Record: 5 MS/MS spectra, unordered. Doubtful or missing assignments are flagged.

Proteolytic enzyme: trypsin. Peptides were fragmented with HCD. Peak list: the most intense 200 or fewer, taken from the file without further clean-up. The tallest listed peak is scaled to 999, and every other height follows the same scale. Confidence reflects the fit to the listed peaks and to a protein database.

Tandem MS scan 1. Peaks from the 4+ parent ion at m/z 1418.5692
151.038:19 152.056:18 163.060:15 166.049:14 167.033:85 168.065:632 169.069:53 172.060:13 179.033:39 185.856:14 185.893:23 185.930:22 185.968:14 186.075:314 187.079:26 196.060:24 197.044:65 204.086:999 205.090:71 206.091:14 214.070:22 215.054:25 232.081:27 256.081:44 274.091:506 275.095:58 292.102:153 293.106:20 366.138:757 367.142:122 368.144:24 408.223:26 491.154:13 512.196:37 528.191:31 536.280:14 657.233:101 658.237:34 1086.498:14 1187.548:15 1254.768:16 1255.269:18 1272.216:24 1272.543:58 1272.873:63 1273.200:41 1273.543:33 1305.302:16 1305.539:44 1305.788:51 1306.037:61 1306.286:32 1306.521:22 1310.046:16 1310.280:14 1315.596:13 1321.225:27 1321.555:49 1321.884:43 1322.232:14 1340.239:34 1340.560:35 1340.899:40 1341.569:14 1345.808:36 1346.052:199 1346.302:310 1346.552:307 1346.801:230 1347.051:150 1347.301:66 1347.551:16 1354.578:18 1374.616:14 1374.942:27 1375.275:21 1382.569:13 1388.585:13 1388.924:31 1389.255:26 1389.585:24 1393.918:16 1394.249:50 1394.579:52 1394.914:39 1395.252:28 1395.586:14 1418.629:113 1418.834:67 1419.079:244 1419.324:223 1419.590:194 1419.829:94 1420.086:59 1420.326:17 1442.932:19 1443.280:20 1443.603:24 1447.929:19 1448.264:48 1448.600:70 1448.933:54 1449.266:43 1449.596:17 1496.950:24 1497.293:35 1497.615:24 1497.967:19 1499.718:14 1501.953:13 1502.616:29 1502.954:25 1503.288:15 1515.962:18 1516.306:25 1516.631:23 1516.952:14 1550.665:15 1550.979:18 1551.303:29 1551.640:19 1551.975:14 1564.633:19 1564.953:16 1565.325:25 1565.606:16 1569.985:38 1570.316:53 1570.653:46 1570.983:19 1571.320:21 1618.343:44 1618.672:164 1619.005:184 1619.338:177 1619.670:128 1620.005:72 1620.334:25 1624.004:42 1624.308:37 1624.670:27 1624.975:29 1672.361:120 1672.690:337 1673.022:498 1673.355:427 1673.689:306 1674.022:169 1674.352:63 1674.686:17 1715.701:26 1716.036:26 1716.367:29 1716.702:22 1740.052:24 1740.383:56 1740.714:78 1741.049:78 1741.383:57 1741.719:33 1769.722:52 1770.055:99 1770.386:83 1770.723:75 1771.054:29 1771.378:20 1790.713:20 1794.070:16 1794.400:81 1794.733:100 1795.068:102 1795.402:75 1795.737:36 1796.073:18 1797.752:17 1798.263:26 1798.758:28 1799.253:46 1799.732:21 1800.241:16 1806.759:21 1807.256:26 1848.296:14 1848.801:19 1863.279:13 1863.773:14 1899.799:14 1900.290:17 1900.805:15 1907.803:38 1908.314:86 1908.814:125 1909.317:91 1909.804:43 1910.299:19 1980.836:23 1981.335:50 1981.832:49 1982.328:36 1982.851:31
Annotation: 408.22 is y4; 536.28 is y5 +Q; 1086.50 is y9; 1187.55 is y10 +T; 1315.60 is y11 +Q; 491.15 is b4; 168.07 is ox HexNAc-2H2O; 186.08 is ox HexNAc-H2O; 204.09 is ox HexNAc; 274.09 is ox NeuAc-H2O; 292.10 is ox NeuAc; 366.14 is ox HexHexNAc; 512.20 is ox HexHexNAcFuc; 528.19 is ox Hex2HexNAc; 657.23 is ox HexHexNAcNeuAc; 1388.59 is Y2+Fuc(3+); 1393.92 is Y3(3+); 1447.93 is Y4(3+); 1501.95 is Y5(3+); 1907.80 is Y1(2+); 1980.84 is Y1+Fuc(2+); 169.07 is ox HexNAc-2H2O M+1; 187.08 is ox HexNAc-H2O M+1; 205.09 is ox HexNAc M+1; 206.09 is ox HexNAc M+2; 275.10 is ox NeuAc-H2O M+1; 293.11 is ox NeuAc M+1; 367.14 is ox HexHexNAc M+1; 368.14 is ox HexHexNAc M+2; 658.24 is ox HexHexNAcNeuAc M+1; 1388.92 is Y2+Fuc(3+) M+1; 1389.26 is Y2+Fuc(3+) M+2; 1389.59 is Y2+Fuc(3+) M+3; 1394.25 is Y3(3+) M+1; 1394.58 is Y3(3+) M+2; 1394.91 is Y3(3+) M+3; 1448.26 is Y4(3+) M+1; 1448.60 is Y4(3+) M+2; 1448.93 is Y4(3+) M+3; 1908.31 is Y1(2+) M+1; 1908.81 is Y1(2+) M+2; 1909.32 is Y1(2+) M+3; 1981.34 is Y1+Fuc(2+) M+1; 1981.83 is Y1+Fuc(2+) M+2; 1982.33 is Y1+Fuc(2+) M+3
Candidate peptides:
1) SC[+57.0215]QDINEC[+57.0215]EHRNHTC[+57.0215]NLQQTC[+57.0215]YNLQGGFK, carrying an N-glycan of composition HexNAc4Hex5Fuc1NeuAc1 (+2059.735 Da) at an undetermined site (prob. 90%)

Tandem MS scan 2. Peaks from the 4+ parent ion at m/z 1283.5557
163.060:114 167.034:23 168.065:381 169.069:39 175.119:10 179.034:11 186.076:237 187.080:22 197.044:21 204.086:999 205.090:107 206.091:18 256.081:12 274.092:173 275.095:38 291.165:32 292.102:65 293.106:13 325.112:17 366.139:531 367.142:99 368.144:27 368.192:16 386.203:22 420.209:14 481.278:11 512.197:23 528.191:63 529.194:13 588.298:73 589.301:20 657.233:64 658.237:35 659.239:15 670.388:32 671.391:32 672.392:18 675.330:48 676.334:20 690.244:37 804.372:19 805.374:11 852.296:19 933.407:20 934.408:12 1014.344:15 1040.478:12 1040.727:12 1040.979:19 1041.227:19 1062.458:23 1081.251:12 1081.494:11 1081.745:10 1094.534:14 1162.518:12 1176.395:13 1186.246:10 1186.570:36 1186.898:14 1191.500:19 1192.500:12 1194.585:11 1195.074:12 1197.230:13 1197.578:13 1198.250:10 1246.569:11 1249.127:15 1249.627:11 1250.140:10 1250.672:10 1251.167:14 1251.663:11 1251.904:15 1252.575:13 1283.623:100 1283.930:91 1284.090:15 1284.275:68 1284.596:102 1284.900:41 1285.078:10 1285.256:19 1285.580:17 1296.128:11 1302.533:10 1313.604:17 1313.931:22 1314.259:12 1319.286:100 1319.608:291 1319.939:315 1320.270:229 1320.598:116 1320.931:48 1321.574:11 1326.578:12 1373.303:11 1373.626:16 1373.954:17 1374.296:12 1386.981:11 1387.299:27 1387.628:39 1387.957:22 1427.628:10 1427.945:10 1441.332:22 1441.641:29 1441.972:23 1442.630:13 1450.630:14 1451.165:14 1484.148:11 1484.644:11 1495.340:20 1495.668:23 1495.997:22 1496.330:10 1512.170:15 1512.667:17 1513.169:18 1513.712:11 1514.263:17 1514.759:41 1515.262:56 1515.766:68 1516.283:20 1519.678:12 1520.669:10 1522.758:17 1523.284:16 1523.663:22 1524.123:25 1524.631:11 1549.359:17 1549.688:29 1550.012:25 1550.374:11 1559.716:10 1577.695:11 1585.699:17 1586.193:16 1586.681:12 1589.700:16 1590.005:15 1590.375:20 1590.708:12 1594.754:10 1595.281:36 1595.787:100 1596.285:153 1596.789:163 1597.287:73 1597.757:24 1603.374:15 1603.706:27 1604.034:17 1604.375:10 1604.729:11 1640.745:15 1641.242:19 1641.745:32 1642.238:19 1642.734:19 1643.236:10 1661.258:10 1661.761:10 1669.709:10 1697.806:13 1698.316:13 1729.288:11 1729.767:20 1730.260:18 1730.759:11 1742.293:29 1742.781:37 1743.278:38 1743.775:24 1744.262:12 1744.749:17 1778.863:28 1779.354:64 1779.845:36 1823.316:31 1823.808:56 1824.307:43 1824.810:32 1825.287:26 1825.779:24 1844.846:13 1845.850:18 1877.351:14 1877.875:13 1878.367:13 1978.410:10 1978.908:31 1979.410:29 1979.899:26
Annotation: -
Candidate peptides: no peptide assigned

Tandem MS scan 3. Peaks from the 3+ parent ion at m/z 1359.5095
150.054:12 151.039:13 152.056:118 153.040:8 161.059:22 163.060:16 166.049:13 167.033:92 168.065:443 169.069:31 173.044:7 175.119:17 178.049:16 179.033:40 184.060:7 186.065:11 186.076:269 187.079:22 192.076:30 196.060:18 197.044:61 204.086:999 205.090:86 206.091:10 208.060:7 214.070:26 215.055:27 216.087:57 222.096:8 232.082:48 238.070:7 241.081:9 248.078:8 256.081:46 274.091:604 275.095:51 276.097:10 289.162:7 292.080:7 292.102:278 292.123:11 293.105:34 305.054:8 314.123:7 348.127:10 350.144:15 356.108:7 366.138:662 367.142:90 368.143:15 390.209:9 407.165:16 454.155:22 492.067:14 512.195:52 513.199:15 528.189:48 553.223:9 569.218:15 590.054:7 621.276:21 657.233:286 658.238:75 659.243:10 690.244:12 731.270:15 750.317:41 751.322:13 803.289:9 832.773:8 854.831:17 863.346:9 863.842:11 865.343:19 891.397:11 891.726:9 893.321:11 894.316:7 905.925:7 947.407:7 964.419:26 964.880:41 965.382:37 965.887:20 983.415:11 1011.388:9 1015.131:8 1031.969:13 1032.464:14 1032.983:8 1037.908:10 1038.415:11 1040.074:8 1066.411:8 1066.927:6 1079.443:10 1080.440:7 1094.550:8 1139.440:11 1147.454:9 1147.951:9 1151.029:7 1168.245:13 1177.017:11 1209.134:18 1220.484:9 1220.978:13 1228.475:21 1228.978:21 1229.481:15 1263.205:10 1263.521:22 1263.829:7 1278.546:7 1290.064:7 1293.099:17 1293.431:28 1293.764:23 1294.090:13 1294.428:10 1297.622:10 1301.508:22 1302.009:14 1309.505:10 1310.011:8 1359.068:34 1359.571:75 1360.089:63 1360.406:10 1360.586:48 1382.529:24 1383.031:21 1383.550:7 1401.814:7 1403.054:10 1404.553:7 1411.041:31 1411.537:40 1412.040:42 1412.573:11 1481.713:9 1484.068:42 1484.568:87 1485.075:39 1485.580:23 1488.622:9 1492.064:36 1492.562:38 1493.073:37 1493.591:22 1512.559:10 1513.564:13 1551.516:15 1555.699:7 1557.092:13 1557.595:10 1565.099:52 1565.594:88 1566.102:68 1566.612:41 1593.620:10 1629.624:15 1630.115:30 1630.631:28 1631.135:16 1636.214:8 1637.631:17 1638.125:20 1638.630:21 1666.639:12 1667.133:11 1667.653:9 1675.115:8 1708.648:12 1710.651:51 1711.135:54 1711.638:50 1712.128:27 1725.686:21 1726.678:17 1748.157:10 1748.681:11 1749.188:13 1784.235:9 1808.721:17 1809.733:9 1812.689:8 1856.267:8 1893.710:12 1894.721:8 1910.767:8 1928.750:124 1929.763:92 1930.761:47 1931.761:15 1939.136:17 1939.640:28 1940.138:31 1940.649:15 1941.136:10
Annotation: 175.12 is y1 +R; 621.28 is y6; 750.32 is y7 +E; 865.34 is y8 +D; 964.42 is y9 +V; 1512.56 is y14; 168.07 is ox HexNAc-2H2O; 186.08 is ox HexNAc-H2O; 204.09 is ox HexNAc; 274.09 is ox NeuAc-H2O; 292.10 is ox NeuAc; 366.14 is ox HexHexNAc; 512.20 is ox HexHexNAcFuc; 528.19 is ox Hex2HexNAc; 657.23 is ox HexHexNAcNeuAc; 964.88 is Y1(2+); 1037.91 is Y1+Fuc(2+); 1139.44 is Y2+Fuc(2+); 1228.48 is Y4(2+); 1725.69 is Y0; 1928.75 is Y1; 169.07 is ox HexNAc-2H2O M+1; 187.08 is ox HexNAc-H2O M+1; 205.09 is ox HexNAc M+1; 206.09 is ox HexNAc M+2; 275.10 is ox NeuAc-H2O M+1; 276.10 is ox NeuAc-H2O M+2; 293.11 is ox NeuAc M+1; 367.14 is ox HexHexNAc M+1; 368.14 is ox HexHexNAc M+2; 513.20 is ox HexHexNAcFuc M+1; 658.24 is ox HexHexNAcNeuAc M+1; 659.24 is ox HexHexNAcNeuAc M+2; 751.32 is y7 M+1; 965.38 is Y1(2+) M+1; 965.89 is Y1(2+) M+2; 1038.42 is Y1+Fuc(2+) M+1; 1228.98 is Y4(2+) M+1; 1229.48 is Y4(2+) M+2; 1513.56 is y14 M+1; 1726.68 is Y0 M+1; 1929.76 is Y1 M+1; 1930.76 is Y1 M+2; 1931.76 is Y1 M+3
Candidate peptides:
1) VN[+2350.8304]GSC[+57.0215]EDVDEC[+57.0215]ATGGR (prob. 90%)
Explained intensity: 60%

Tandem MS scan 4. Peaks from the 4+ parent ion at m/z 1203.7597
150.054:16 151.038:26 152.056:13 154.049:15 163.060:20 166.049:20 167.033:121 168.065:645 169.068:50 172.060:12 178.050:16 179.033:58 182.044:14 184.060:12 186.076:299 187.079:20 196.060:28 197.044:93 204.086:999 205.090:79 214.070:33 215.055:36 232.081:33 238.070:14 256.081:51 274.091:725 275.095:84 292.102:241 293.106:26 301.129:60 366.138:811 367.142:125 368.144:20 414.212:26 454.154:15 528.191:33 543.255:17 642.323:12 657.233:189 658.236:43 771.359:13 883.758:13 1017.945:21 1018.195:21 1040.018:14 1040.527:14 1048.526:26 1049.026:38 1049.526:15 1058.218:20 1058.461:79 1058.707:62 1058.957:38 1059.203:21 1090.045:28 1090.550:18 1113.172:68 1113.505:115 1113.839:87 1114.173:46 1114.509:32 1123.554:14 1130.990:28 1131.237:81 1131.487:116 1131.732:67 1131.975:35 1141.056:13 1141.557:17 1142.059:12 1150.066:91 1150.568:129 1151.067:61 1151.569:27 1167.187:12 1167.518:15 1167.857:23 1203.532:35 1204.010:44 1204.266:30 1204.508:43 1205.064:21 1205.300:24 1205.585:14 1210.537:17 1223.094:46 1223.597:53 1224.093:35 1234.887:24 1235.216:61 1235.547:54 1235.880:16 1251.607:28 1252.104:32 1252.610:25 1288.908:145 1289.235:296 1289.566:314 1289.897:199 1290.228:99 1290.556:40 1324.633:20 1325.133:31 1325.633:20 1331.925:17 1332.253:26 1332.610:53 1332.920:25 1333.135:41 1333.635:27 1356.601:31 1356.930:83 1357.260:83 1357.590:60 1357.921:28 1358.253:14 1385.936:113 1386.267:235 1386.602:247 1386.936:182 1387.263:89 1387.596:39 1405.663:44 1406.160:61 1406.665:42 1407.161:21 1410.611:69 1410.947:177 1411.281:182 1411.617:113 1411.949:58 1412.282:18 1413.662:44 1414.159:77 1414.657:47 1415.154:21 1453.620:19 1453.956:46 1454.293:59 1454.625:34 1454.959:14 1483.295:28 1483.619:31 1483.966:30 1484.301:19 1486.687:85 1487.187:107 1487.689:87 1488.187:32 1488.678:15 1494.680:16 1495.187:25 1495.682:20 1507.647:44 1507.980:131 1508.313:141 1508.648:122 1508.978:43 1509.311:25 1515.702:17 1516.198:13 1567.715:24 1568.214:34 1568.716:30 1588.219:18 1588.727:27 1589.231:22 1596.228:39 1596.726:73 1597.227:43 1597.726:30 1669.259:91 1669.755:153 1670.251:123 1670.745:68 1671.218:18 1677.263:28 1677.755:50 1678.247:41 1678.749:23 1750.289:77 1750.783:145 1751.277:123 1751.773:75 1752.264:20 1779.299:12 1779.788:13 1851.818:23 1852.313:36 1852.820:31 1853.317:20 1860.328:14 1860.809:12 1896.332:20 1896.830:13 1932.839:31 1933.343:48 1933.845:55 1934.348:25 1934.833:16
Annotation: 301.13 is b2 +YH; 414.21 is b3 +L; 543.26 is b4 +E; 642.32 is b5 +V; 771.36 is b6 +E; 168.07 is ox HexNAc-2H2O; 186.08 is ox HexNAc-H2O; 204.09 is ox HexNAc; 274.09 is ox NeuAc-H2O; 292.10 is ox NeuAc; 366.14 is ox HexHexNAc; 528.19 is ox Hex2HexNAc; 657.23 is ox HexHexNAcNeuAc; 1048.53 is Y0(2+); 1150.07 is Y1(2+); 1223.09 is Y1+Fuc(2+); 1251.61 is Y2(2+); 1324.63 is Y2+Fuc(2+); 1413.66 is Y4(2+); 1494.68 is Y5(2+); 169.07 is ox HexNAc-2H2O M+1; 187.08 is ox HexNAc-H2O M+1; 205.09 is ox HexNAc M+1; 275.10 is ox NeuAc-H2O M+1; 293.11 is ox NeuAc M+1; 367.14 is ox HexHexNAc M+1; 368.14 is ox HexHexNAc M+2; 658.24 is ox HexHexNAcNeuAc M+1; 1049.03 is Y0(2+) M+1; 1049.53 is Y0(2+) M+2; 1150.57 is Y1(2+) M+1; 1151.07 is Y1(2+) M+2; 1151.57 is Y1(2+) M+3; 1223.60 is Y1+Fuc(2+) M+1; 1224.09 is Y1+Fuc(2+) M+2; 1252.10 is Y2(2+) M+1; 1252.61 is Y2(2+) M+2; 1325.13 is Y2+Fuc(2+) M+1; 1325.63 is Y2+Fuc(2+) M+2; 1414.16 is Y4(2+) M+1; 1414.66 is Y4(2+) M+2; 1415.15 is Y4(2+) M+3; 1495.19 is Y5(2+) M+1; 1495.68 is Y5(2+) M+2
Candidate peptides:
1) YHLEVEAGNTLVRN[+2715.9626]ESHK (prob. 90%)
Explained intensity: 40%

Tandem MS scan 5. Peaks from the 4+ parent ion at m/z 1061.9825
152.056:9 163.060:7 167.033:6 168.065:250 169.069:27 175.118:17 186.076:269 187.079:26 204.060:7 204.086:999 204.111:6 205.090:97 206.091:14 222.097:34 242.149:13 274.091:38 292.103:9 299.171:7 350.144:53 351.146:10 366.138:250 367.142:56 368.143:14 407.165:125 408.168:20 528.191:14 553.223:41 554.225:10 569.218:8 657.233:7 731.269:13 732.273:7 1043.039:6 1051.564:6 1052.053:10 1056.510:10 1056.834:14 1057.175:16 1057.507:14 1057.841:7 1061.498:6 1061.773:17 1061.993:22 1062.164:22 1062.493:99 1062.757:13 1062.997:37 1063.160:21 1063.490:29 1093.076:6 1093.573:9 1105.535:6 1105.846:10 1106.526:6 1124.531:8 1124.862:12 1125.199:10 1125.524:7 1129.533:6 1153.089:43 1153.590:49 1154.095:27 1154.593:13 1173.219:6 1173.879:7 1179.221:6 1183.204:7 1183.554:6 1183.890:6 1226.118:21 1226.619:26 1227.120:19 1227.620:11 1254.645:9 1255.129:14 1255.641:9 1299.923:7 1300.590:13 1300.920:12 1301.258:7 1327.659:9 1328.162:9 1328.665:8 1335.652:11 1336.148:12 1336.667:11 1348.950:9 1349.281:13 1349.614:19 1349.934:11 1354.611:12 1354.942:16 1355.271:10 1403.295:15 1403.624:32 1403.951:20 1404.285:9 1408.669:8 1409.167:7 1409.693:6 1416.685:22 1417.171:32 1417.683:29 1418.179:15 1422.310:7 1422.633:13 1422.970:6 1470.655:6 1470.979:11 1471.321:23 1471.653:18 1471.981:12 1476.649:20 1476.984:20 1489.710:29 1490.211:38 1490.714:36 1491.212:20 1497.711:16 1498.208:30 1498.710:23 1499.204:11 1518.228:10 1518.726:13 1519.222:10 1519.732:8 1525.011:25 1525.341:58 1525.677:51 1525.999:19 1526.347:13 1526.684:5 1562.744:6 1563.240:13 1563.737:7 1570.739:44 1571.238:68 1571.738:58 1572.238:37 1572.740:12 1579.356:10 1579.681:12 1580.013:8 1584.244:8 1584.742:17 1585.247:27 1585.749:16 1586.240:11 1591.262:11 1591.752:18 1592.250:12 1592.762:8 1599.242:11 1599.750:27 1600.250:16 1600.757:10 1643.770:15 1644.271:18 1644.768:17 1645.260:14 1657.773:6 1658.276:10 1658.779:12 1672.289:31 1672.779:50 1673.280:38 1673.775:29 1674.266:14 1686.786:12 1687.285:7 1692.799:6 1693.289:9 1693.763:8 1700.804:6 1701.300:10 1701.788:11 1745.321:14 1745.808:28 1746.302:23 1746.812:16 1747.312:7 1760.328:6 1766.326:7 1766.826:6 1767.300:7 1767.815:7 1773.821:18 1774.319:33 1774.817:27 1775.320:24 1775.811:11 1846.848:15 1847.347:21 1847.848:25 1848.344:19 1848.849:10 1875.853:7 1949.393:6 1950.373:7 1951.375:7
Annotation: -
Candidate peptides: unknown